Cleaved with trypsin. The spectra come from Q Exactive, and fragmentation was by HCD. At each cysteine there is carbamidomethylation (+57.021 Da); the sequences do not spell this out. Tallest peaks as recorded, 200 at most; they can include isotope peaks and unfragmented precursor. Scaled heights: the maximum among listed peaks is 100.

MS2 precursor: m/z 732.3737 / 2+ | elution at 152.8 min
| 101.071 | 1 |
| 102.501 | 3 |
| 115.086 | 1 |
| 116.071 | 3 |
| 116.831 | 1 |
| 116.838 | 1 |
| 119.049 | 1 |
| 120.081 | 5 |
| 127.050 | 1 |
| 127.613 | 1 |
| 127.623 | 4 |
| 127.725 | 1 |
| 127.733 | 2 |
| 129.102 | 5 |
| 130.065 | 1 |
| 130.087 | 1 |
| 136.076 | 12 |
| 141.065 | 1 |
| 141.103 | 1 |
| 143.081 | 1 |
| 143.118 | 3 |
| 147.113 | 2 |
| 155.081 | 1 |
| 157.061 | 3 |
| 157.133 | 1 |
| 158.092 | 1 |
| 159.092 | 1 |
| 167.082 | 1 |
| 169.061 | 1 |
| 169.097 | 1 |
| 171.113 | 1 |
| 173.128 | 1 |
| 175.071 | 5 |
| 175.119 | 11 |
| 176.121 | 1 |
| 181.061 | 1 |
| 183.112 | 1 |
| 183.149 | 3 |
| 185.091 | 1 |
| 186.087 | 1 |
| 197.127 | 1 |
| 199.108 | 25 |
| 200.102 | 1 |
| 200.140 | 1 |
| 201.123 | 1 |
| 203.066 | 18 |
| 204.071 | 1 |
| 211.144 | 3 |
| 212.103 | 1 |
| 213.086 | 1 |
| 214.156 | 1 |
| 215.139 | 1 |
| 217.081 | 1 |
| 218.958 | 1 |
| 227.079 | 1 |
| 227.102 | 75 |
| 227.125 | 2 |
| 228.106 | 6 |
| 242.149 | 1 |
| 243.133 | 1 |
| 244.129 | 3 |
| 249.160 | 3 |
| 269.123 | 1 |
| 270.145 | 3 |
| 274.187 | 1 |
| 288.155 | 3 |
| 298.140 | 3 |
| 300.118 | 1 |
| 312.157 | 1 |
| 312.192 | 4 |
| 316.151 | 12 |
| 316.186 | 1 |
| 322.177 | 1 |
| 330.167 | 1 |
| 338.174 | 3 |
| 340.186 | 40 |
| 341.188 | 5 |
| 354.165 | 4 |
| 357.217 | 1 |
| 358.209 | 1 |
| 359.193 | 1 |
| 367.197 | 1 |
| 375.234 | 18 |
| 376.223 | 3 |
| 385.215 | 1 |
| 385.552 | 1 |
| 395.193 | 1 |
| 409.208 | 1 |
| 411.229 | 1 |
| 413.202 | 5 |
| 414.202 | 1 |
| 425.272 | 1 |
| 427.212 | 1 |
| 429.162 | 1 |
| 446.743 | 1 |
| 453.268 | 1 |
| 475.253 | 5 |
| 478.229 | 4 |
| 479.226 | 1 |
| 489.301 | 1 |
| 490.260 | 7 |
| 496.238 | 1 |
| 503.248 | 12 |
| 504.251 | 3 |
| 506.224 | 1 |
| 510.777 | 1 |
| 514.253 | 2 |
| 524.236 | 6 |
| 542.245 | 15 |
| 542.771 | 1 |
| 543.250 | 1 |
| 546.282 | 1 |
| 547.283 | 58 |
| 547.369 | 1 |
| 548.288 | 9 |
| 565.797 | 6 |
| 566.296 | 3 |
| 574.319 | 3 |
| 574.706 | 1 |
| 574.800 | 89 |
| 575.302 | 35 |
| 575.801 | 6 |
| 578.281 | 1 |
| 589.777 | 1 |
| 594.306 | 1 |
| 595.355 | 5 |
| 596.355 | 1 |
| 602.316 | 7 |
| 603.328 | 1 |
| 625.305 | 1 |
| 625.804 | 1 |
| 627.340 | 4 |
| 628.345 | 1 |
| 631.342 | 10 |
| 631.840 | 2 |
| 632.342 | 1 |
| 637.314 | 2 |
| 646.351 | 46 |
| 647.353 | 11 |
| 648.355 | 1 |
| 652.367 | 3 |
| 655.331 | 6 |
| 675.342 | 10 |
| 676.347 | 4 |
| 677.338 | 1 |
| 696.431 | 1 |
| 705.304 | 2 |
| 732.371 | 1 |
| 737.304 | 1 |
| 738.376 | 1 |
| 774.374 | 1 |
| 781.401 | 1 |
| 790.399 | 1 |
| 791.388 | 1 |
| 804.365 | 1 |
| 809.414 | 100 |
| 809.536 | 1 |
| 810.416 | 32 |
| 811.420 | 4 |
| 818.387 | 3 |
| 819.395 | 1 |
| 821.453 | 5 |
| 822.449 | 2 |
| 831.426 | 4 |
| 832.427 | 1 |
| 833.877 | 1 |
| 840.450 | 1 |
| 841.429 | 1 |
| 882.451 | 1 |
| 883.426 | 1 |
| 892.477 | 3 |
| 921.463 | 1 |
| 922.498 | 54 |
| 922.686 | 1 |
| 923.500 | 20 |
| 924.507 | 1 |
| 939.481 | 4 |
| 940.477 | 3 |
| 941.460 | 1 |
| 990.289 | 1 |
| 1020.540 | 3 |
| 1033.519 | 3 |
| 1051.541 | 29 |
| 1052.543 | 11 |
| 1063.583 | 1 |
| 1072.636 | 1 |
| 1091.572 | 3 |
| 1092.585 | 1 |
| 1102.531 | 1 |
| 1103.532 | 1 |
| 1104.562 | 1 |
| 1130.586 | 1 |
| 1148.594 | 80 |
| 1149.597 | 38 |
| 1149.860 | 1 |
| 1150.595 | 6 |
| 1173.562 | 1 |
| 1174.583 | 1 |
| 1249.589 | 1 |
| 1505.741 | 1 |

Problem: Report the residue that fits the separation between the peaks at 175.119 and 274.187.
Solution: The two peaks differ by 99.068; this matches valine (V), residue mass 99.068.

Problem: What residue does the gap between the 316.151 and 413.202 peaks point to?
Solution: The difference is 97.051, which corresponds to proline (P), residue mass 97.053.

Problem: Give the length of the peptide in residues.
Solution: Length: 13 residues.

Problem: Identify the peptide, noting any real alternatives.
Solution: SDLPEIYVGDTVR
Confidence: 0.99

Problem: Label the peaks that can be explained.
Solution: 136.076 = immonium Y; 158.092 = y1-NH3; 173.128 = int(TV-CO); 175.071 = a2; 175.119 = y1; 176.121 = y1 isotope; 183.112 = int(TV-H2O); 183.149 = int(LP-CO); 199.108 = int(PE-CO); 201.123 = int(TV); 203.066 = b2; 204.071 = b2 isotope; 211.144 = int(LP); 215.139 = int(EI-CO); 217.081 = int(DT); 227.102 = int(PE); 228.106 = int(PE) isotope; 243.133 = int(EI); 274.187 = y2; 288.155 = a3; 298.140 = b3-H2O; 316.151 = b3; 322.177 = int(LPE-H2O); 340.186 = int(LPE); 341.188 = int(LPE) isotope; 358.209 = y3-NH3; 375.234 = y3; 376.223 = int(IYV); 395.193 = b4-H2O; 413.202 = b4; 414.202 = b4 isotope; 453.268 = int(LPEI); 490.260 = y4; 503.248 = int(PEIY); 504.251 = int(PEIY) isotope; 514.253 = a5; 524.236 = b5-H2O; 542.245 = b5; 543.250 = b5 isotope; 547.283 = y5; 548.288 = y5 isotope; 565.797 = y10-H2O²⁺; 566.296 = y10-H2O²⁺ isotope; 574.800 = y10²⁺; 575.302 = y10²⁺ isotope; 575.801 = y10²⁺ 2nd isotope; 602.316 = int(PEIYV); 631.342 = y11²⁺; 631.840 = y11²⁺ isotope; 632.342 = y11²⁺ 2nd isotope; 637.314 = b6-H2O; 646.351 = y6; 647.353 = y6 isotope; 648.355 = y6 2nd isotope; 655.331 = b6; 732.371 = parent²⁺; 790.399 = a7; 809.414 = y7; 810.416 = y7 isotope; 811.420 = y7 2nd isotope; 818.387 = b7; 819.395 = b7 isotope; 922.498 = y8; 923.500 = y8 isotope; 924.507 = y8 2nd isotope; 1051.541 = y9; 1052.543 = y9 isotope; 1130.586 = y10-H2O; 1148.594 = y10; 1149.597 = y10 isotope; 1150.595 = y10 2nd isotope

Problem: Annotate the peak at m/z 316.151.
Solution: The peak at m/z 316.151 is the ion b3, which here means the first 3 residues (SDL), charge 1+.

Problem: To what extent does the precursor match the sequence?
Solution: +1.7 ppm, based on a calculated m/z of 732.3725.